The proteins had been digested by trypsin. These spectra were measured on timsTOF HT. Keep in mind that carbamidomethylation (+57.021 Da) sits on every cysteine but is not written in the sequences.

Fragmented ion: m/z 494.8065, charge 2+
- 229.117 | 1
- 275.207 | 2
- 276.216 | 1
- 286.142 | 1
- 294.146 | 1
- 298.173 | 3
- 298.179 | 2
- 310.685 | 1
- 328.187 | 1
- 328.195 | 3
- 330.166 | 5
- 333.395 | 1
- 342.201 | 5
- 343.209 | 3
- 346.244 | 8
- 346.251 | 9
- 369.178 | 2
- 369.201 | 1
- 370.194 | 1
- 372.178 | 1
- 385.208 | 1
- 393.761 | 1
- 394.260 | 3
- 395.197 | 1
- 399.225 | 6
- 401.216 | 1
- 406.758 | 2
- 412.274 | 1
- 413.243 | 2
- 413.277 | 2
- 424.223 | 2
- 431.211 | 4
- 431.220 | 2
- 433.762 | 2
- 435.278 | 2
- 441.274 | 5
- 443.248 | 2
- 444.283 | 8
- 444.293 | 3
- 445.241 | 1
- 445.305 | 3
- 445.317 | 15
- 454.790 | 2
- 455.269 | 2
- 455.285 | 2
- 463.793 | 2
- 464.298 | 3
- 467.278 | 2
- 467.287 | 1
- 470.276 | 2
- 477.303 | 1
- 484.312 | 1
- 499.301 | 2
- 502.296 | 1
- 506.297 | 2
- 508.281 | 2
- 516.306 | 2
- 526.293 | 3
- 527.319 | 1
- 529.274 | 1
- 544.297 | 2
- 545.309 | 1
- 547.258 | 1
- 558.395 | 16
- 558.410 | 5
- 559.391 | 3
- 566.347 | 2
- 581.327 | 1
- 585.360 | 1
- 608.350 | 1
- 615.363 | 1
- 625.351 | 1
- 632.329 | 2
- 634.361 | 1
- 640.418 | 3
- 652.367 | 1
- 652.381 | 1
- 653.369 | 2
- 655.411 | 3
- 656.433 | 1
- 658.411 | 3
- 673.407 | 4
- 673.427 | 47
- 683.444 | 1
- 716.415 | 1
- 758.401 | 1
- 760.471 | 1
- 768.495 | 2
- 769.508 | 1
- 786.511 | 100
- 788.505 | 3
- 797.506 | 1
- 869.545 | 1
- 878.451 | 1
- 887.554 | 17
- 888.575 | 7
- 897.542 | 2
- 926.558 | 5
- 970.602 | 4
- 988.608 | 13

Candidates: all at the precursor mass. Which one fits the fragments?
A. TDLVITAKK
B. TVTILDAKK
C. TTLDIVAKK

TTLDIVAKK, choice C. Counting the matched b and y ions gives 5 for A, 4 for B and 11 for C.

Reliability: 99%
Marked peaks:
229.117  int. LD
275.207  y2
298.173  b3-H2O
328.187  int. DIV
330.166  int. TLD
342.201  int. LDI
346.244  y3
393.761  y7^2+
399.225  int. DIVA
413.243  b8-NH3^2+
431.211  b4
435.278  y8-H2O^2+
443.248  int. TLDI
444.283  y8^2+
445.317  y4
526.293  b5-H2O
544.297  b5
558.395  y5
625.351  b6-H2O
655.411  y6-H2O
673.427  y6
768.495  y7-H2O
786.511  y7
869.545  y8-H2O
887.554  y8
988.608  prec